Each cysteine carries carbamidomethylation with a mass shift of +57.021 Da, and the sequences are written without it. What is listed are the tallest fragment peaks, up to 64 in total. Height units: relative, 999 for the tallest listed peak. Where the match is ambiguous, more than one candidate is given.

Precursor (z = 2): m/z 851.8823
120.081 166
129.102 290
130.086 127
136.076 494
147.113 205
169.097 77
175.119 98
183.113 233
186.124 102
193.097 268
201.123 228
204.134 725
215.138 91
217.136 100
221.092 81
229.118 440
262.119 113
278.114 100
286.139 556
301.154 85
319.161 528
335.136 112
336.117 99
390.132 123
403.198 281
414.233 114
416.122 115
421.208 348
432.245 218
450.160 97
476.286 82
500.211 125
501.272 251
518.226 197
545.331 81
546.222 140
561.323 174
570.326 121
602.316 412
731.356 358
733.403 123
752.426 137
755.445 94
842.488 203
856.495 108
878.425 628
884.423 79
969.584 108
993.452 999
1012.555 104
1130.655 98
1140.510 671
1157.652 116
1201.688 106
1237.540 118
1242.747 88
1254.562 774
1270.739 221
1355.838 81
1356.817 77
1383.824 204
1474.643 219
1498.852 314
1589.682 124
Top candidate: LDGYNFDFETSN(-nh3)GIK
Conf.: favoured
Not ruled out: none close
Fragment ions: 120.081 [Imm-F] | 129.102 [y1-H2O] | 130.086 [y1-NH3] | 136.076 [Imm-Y] | 147.113 [y1] | 193.097 [int GY-CO] | 201.123 [a2] | 221.092 [int GY] | 229.118 [b2] | 262.119 [int NF] | 278.114 [int YN] | 286.139 [b3] | 335.136 [int GYN] | 336.117 [int DGY] | 414.233 [y4] | 450.160 [int DGYN] | 546.222 [b5-NH3] | 602.316 [y6] | 731.356 [y7] | 878.425 [y8] | 993.452 [y9] | 1140.510 [y10] | 1237.540 [y11-NH3] | 1254.562 [y11] | 1474.643 [y13] | 1589.682 [y14]

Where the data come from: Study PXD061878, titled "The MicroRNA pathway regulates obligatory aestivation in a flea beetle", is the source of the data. Species of origin: Psylliodes chrysocephalus. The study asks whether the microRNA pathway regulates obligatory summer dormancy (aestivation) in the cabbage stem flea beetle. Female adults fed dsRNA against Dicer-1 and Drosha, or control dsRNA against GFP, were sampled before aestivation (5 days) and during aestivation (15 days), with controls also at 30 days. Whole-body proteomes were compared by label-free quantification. The sample: material: whole body, adult females (pool of 4). Digestion: trypsin. Mass spectrometer: Q Exactive. Fragmentation method: HCD.